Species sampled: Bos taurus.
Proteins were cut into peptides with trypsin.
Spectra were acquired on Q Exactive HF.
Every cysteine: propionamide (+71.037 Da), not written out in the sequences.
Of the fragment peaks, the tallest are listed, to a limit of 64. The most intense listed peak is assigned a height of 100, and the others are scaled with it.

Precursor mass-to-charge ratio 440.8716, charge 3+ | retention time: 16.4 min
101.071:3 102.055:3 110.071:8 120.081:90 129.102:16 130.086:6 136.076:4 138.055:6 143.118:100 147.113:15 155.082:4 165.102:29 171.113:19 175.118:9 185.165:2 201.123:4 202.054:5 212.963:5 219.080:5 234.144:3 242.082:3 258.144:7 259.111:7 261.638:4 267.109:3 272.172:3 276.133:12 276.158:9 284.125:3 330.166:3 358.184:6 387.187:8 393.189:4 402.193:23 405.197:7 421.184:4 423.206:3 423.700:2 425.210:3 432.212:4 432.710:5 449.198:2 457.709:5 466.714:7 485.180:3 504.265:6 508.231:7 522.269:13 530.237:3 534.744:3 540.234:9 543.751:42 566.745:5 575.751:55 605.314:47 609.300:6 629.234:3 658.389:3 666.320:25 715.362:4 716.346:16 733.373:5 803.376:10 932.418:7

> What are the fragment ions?
imm. E 102.055
imm. H 110.071
imm. Y 136.076
a2 143.118
b2 171.113
y1 175.118
int(AM[Oxidation]) 219.080
y4^2 261.638
int(EH) 267.109
y7-H2O^2 393.189
y7^2 402.193
y3 425.210
y8-H2O^2 457.709
y8^2 466.714
int(AM[Oxidation]EH) 485.180
y4-H2O 504.265
y9-CH4SO^2 508.231
y4 522.269
b10^2 530.237
y9^2 540.234
y10-CH4SO^2 543.751
y10-H2O^2 566.745
y10^2 575.751
y5 609.300
y6 666.320
y7 803.376
y8 932.418

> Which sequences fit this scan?
GLAM[Oxidation]EHGSPYSR
Est. probability: 0.99

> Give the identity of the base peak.
m/z 143.118 is due to a2, that is, the first 2 residues (GL), charge 1+, minus CO.

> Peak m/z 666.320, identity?
Assignment for m/z 666.320: y6, i.e. the last 6 residues (GSPYSR), charge 1+.